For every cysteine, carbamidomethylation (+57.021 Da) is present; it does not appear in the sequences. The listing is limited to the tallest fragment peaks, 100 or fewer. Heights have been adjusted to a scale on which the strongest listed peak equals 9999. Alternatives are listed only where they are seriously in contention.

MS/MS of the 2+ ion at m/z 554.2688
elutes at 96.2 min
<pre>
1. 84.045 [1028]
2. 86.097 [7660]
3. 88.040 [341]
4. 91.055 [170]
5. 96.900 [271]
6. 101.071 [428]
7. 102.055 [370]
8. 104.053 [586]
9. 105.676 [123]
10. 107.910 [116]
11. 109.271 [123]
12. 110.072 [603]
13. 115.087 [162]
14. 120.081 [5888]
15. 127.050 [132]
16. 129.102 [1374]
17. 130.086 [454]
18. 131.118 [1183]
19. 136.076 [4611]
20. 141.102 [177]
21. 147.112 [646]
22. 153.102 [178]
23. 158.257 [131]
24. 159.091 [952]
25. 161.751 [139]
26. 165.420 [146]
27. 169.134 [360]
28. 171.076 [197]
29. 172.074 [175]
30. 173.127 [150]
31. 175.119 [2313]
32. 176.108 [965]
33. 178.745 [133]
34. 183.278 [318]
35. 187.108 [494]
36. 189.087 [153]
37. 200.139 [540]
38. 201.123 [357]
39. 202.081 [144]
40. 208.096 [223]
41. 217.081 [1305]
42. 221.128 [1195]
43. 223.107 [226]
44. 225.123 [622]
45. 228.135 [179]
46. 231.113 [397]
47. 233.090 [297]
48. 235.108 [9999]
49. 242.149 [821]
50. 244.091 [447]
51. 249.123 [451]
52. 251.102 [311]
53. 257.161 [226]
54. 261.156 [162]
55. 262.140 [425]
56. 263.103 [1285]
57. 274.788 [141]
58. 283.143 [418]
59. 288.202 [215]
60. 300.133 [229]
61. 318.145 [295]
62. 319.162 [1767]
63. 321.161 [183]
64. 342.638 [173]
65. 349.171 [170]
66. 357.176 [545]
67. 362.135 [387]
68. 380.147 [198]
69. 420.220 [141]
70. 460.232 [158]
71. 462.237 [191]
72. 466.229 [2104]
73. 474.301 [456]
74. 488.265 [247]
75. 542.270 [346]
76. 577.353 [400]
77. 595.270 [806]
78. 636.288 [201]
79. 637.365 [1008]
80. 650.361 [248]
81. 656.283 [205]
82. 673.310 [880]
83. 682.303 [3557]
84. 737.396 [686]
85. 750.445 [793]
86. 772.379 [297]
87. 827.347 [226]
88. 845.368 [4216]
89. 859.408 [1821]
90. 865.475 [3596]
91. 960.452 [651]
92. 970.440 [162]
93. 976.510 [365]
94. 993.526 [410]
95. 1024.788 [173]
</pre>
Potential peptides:
#1 FTSVMFGYR	almost certain
Chemical formula: C52H74N12O13S | Monoisotopic mass: 1106.5219 Da | Matched intensity: 24% | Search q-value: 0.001 | Protein: Phospholipase ABHD3 (Abhd3, D4A3D4) | Observed mass: 1106.523 Da | Stretches of unproven order: F6-Y8
Labelled peaks:
120.081	immonium F
136.076	immonium Y
175.119	y1
859.408	y7
221.128	a2
673.310	y5
960.452	y8
104.053	immonium M
249.123	b2
231.113	b2-H2O
542.270	y4
772.379	y6
318.145	b3-H2O
656.283	y5-NH3
Probable second peptide in the scan: DFYSEFGDK [z=2] - y1 147.112, y2 262.140, b2 263.103, y3 319.162, y4 466.229, y5 595.270, y6 682.303, y7 845.368

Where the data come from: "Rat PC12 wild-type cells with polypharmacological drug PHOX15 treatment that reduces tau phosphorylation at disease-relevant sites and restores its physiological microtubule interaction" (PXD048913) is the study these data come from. The sample was sourced from Rattus norvegicus. The protease here was trypsin. MS/MS acquired on Q Exactive.